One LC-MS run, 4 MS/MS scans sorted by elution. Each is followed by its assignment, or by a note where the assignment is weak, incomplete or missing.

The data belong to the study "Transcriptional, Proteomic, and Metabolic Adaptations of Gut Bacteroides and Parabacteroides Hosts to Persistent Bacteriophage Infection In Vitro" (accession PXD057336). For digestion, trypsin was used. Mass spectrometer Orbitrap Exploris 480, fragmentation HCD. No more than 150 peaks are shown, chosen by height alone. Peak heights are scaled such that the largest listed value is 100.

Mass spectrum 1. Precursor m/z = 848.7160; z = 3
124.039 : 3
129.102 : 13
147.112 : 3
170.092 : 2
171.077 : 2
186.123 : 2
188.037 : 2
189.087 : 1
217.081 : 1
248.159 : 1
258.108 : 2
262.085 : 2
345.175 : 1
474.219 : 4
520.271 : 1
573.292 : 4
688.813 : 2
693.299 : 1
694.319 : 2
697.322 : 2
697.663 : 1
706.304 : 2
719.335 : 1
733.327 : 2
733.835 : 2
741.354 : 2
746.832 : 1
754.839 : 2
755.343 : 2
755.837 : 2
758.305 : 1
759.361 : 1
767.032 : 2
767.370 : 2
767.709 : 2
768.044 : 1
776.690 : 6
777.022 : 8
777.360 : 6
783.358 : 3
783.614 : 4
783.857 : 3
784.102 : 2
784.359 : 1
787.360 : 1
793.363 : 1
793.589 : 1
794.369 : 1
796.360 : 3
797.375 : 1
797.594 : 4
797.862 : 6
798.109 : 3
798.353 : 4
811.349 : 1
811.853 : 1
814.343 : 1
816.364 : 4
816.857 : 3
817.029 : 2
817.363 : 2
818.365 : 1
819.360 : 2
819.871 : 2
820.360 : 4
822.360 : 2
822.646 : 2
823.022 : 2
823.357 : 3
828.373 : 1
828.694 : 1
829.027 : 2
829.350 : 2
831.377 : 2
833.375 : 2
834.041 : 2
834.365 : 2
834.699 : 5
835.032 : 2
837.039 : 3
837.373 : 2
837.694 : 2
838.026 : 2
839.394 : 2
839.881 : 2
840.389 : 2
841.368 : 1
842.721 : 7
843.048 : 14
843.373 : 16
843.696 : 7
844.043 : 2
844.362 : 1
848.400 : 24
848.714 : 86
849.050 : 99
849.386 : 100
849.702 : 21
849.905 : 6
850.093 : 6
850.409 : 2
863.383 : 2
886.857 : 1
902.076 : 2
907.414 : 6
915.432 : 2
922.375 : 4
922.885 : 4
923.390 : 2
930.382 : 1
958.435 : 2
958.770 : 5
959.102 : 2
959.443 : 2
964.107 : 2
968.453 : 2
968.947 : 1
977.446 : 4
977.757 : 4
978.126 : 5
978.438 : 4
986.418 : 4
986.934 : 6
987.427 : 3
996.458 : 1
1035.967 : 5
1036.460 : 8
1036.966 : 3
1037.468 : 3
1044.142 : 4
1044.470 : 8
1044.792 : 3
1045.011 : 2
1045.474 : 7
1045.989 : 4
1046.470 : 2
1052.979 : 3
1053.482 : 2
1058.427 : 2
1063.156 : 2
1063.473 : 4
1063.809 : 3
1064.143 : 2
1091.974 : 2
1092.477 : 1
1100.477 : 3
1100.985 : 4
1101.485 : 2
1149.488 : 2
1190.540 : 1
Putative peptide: SEKEVKAEEENNVESGNETGNTK, carrying a sodium ion in place of a proton (+21.982 Da) at an undetermined site 0.90
Measured neutral mass: 2543.126 Da
Labelled peaks:
147.112 y1 +K
248.159 y2 +T
520.271 y5 +TGN
907.414 y9
1036.460 y10 +E
746.832 y14^2
811.349 y15^2 +E
886.857 y16^2 +E[Cation:Na]
922.375 y17^2 +A
986.418 y18^2 +K
1035.967 y19^2 +V
1100.477 y20^2 +E
776.690 y21^3 +K
217.081 b2 +SE
345.175 b3 +K
474.219 b4 +E
573.292 b5 +V
754.839 b13^2
819.360 b14^2 +E
1063.473 b19^2
1091.974 b20^2 +G
129.102 y1-H2O
189.087 a2
842.721 prec-H2O^3
843.048 prec-NH3^3
848.714 prec^3
755.343 b13^2 13C
777.022 y21^3 13C
777.360 y21^3 13C2
811.853 y15^2 13C
849.050 prec^3 13C
849.386 prec^3 13C2
922.885 y17^2 13C
923.390 y17^2 13C2
1037.468 y10 13C
1092.477 b20^2 13C
1100.985 y20^2 13C
1101.485 y20^2 13C2

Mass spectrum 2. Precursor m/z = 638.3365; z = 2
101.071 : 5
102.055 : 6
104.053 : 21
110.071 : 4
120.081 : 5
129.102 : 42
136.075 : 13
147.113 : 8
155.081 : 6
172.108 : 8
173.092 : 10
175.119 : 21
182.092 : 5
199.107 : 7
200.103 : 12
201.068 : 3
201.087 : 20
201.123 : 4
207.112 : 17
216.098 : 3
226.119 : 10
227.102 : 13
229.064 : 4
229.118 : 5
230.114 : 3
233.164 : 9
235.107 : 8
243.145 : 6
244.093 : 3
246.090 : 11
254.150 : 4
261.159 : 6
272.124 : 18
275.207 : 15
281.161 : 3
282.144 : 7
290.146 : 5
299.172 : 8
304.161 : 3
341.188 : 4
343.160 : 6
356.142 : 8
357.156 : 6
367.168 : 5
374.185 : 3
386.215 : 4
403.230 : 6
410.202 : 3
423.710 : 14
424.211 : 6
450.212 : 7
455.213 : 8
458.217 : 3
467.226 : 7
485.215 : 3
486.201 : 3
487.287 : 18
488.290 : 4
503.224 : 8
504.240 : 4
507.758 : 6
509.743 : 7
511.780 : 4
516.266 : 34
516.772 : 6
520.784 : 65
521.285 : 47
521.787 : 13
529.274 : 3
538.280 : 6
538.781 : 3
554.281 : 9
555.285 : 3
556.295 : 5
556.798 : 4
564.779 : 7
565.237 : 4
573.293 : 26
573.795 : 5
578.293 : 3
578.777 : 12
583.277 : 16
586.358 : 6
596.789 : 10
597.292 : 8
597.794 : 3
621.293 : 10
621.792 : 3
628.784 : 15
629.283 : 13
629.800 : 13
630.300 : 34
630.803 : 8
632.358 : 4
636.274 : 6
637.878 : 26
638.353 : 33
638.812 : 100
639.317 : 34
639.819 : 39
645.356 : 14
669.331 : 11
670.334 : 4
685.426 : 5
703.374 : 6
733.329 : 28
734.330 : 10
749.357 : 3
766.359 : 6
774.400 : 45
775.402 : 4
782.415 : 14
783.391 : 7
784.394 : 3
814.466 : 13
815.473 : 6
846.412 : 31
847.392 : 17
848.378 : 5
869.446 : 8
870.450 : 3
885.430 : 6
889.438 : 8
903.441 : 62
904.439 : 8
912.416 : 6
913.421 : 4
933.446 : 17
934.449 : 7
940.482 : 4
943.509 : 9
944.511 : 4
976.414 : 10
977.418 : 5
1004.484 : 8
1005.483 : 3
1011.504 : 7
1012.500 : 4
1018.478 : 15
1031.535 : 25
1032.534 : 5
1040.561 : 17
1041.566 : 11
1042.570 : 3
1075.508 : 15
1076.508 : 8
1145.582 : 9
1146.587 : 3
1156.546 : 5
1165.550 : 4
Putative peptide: YAPEEVVPDKK with an M+1 precursor 0.99
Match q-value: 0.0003
Measured neutral mass: 1274.658 Da (M+1 peak)
Labelled peaks:
147.113 y1 +K
275.207 y2 +K
487.287 y4 +PD
586.358 y5 +V
685.426 y6 +V
814.466 y7 +E
943.509 y8 +E
1040.561 y9 +P
520.784 y9^2
235.107 b2 +YA
885.430 b8
564.779 b10^2 +DK
129.102 y1-H2O
511.780 y9-H2O^2
207.112 a2
304.161 a3
102.055 Imm-E
136.075 Imm-Y
488.290 y4 13C
521.285 y9^2 13C
521.787 y9^2 13C2
815.473 y7 13C
944.511 y8 13C
1041.566 y9 13C
1042.570 y9 13C2

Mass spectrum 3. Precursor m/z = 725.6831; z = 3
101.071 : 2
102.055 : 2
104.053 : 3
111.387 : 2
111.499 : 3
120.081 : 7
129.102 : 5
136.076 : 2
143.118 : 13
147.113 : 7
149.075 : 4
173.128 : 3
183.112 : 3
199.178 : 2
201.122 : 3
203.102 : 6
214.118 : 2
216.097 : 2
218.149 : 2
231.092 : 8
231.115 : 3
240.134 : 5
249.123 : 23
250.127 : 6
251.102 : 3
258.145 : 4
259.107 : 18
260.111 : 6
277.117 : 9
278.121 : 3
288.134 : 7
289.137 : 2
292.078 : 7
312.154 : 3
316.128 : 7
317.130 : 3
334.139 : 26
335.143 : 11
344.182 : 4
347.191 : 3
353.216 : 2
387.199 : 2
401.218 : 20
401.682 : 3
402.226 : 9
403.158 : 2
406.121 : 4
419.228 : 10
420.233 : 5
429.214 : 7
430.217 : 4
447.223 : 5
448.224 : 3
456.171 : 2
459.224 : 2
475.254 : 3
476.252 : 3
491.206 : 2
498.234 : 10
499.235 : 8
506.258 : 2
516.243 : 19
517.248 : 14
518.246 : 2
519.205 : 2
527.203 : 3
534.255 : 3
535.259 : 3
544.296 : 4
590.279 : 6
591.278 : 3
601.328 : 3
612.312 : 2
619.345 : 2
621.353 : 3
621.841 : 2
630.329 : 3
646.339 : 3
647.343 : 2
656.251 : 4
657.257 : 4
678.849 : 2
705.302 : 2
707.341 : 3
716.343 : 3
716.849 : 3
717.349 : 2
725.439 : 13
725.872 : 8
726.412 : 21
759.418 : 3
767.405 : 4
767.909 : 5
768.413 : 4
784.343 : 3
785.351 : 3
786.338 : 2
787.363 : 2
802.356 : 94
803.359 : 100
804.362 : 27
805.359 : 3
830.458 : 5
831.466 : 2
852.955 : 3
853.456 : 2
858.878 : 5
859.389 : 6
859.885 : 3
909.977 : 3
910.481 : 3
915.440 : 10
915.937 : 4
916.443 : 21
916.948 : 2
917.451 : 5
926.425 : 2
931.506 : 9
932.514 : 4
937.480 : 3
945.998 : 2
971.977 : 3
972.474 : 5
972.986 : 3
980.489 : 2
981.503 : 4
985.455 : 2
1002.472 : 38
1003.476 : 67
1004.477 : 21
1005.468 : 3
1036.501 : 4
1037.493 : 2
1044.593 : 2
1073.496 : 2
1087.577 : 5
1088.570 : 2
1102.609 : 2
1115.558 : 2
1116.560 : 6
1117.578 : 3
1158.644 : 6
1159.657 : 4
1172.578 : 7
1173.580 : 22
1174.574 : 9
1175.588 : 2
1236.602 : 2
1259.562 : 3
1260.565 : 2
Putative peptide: TEIISGNAQWFEDHSPVDK with an M+2 precursor 0.55
Measured neutral mass: 2174.027 Da (M+2 peak)
Labelled peaks:
147.113 y1 +K
926.425 y8
1073.496 y9 +F
1259.562 y10 +W
858.878 y15^2
915.440 y16^2 +I
971.977 y17^2 +I
1036.501 y18^2 +E
344.182 b3 +TEI
544.296 b5 +IS
601.328 b6 +G
129.102 y1-H2O
1005.468 b18-NH3^2
203.102 a2
101.071 Imm-Q
102.055 Imm-E
120.081 Imm-F
915.937 y16^2 13C
916.443 y16^2 13C2
916.948 y16^2 13C3
972.474 y17^2 13C
1260.565 y10 13C

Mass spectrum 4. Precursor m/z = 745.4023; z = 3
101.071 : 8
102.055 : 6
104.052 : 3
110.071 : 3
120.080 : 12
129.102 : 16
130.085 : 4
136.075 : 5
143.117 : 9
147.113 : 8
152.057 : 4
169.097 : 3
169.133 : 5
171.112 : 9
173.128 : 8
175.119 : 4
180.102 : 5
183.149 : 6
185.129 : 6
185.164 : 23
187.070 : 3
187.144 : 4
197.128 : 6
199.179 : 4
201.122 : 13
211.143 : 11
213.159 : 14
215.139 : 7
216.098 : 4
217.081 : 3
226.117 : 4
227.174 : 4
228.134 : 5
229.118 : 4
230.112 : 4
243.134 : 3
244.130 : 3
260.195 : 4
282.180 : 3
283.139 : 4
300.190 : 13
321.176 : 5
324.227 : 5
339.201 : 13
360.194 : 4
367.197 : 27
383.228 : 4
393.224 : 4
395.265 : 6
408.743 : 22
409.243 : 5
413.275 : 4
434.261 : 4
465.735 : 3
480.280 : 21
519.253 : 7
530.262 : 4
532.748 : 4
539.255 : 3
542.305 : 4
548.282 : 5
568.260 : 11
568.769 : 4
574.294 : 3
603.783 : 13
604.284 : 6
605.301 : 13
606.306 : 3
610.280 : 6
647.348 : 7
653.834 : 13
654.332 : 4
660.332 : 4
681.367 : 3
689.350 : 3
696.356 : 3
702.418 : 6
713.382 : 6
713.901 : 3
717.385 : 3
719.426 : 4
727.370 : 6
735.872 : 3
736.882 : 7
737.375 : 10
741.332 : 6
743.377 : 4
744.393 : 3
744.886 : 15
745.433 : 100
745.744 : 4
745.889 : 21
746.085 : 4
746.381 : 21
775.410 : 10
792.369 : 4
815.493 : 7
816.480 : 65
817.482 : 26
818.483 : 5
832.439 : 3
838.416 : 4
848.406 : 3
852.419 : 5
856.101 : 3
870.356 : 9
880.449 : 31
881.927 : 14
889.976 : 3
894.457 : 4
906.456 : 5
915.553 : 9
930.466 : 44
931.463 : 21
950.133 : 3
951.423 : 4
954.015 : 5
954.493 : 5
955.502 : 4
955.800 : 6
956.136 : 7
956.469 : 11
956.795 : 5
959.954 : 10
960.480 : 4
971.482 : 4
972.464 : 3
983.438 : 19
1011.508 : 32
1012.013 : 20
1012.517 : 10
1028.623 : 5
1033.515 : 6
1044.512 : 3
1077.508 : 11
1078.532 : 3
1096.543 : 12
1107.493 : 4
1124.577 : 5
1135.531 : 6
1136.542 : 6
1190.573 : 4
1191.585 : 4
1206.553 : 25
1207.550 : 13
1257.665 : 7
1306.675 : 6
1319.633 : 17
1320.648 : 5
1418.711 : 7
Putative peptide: VIDGATNEELAALVPTIAISSK plus a sodium ion in place of a proton (+21.982 Da), site not determined 0.40
Measured neutral mass: 2233.185 Da
Labelled peaks:
147.113 y1 +K
321.176 y3 +SS
434.261 y4 +I
719.426 y7 +TIA
816.480 y8 +P
408.743 y8^2
915.553 y9 +V
1028.623 y10 +L
889.976 y17^2
954.015 y19^2 +GA
1011.508 y20^2 +D
213.159 b2 +VI
1135.531 b11
1206.553 b12 +A
1319.633 b13 +L
1418.711 b14 +V
129.102 y1-H2O
130.085 y1-NH3
367.197 b4-H2O
185.164 a2
300.190 a3
230.112 int GAT
383.228 int PTIA
102.055 Imm-E
409.243 y8^2 13C
817.482 y8 13C
818.483 y8 13C2
1012.013 y20^2 13C
1012.517 y20^2 13C2
1136.542 b11 13C
1207.550 b12 13C
1320.648 b13 13C